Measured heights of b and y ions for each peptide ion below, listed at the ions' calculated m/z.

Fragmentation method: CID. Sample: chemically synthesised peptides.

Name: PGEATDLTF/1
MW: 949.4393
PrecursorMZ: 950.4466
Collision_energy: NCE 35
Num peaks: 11
284.124 8 b3
355.161 23 b4
380.218 1 y3
456.209 19 b5
571.236 99 b6
596.293 4 y5
667.330 6 y6
684.320 59 b7
785.368 100 b8
796.372 1 y7
853.394 1 y8

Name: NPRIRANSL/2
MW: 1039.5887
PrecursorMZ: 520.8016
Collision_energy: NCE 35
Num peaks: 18
212.103 4 b2
219.134 14 y2
319.198 21 b5++
333.177 4 y3
354.717 11 b6++
368.204 11 b3
404.214 14 y4
411.738 32 b7++
415.254 46 y7++
455.254 100 b8++
463.780 36 y8++
481.288 21 b4
560.315 14 y5
637.389 7 b5
673.399 32 y6
708.426 4 b6
822.469 14 b7
909.501 7 b8

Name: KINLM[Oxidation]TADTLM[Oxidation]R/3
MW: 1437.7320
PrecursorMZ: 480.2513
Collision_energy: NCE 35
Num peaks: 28
175.119 4 y1
235.160 7 b4++
268.647 4 y4++
308.678 4 b5++
322.154 7 y2
326.160 2 y5++
356.229 1 b3
359.202 6 b6++
361.679 3 y6++
394.720 14 b7++
412.203 4 y7++
435.238 8 y3
452.234 10 b8++
469.313 100 b4
485.720 1 y8++
502.758 9 b9++
536.286 10 y4
542.262 1 y9++
559.300 3 b10++
599.284 2 y10++
616.349 3 b5
632.817 2 b11++
651.313 31 y5
655.826 2 y11++
717.396 5 b6
722.350 1 y6
788.433 2 b7
823.398 1 y7

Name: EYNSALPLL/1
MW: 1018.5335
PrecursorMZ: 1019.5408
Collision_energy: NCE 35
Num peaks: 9
342.239 8 y3
407.156 2 b3
455.323 13 y4
526.360 1 y5
565.225 9 b5
678.309 100 b6
727.435 1 y7
775.362 2 b7
888.446 26 b8

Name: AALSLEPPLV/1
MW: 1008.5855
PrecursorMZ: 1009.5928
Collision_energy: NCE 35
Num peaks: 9
328.223 4 y3
425.276 100 y4
554.318 4 y5
585.324 3 b6
682.377 6 b7
754.435 2 y7
779.430 1 b8
867.519 1 y8
892.514 36 b9

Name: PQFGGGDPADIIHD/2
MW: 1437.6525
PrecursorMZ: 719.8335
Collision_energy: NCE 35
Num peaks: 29
226.119 14 b2
271.104 20 y2
373.187 11 b3
384.188 9 y3
390.698 1 y7++
430.208 4 b4
448.211 2 y8++
487.230 3 b5
497.272 18 y4
505.233 2 y10++
533.744 3 y11++
544.251 6 b6
607.278 5 y12++
612.299 9 y5
653.315 37 b13++
659.278 75 b7
671.307 8 y13++
683.336 10 y6
756.331 3 b8
780.389 100 y7
827.368 10 b9
895.416 9 y8
942.395 28 b10
952.437 10 y9
1009.458 14 y10
1055.479 10 b11
1066.480 30 y11
1168.563 36 b12
1213.548 61 y12

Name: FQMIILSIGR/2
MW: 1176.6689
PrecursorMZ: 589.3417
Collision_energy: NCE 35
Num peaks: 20
175.119 13 y1
232.140 10 y2
276.134 55 b2
329.716 4 y6++
345.224 23 y3
386.258 6 y7++
407.175 23 b3
432.257 54 y4
515.807 14 y9++
520.259 43 b4
545.341 75 y5
633.343 27 b5
658.425 71 y6
746.427 30 b6
771.509 35 y7
833.459 10 b7
902.549 100 y8
946.543 5 b8
1003.565 14 b9
1030.608 1 y9